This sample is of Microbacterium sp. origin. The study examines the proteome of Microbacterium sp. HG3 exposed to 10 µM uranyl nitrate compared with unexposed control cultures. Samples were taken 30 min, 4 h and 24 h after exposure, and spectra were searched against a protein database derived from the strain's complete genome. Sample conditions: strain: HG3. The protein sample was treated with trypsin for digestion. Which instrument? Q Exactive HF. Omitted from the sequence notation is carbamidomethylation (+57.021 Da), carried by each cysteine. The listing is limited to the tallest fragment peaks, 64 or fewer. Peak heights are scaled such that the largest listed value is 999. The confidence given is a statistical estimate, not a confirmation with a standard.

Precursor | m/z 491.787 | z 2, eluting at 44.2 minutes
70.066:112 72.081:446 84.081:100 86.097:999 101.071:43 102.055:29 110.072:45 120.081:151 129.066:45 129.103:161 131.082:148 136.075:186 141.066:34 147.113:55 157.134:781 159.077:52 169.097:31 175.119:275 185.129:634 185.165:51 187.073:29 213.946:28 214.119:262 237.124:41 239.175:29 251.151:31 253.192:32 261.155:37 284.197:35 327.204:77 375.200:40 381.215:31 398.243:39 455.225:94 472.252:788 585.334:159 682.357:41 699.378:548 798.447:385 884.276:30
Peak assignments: 70.066 is imm. P, 72.081 is imm. V, 86.097 is imm. L/I, 102.055 is imm. E, 157.134 is a2, 169.097 is PA internal, 175.119 is y1, 185.129 is b2, 214.119 is VN internal, 284.197 is b3, 327.204 is LVN internal, 375.200 is y3, 381.215 is b4-NH3, 398.243 is b4, 455.225 is y4-NH3, 472.252 is y4, 585.334 is y5, 682.357 is y6-NH3, 699.378 is y6, 798.447 is y7
Suggested sequence: ALVNLPAER, almost certain, 99%
Mods: none | Formula: C43H75N13O13 | Explained intensity: 81% | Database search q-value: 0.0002 | Precursor neutral mass: 981.559 Da | Order not shown by the fragments: A1-L2, A7-E8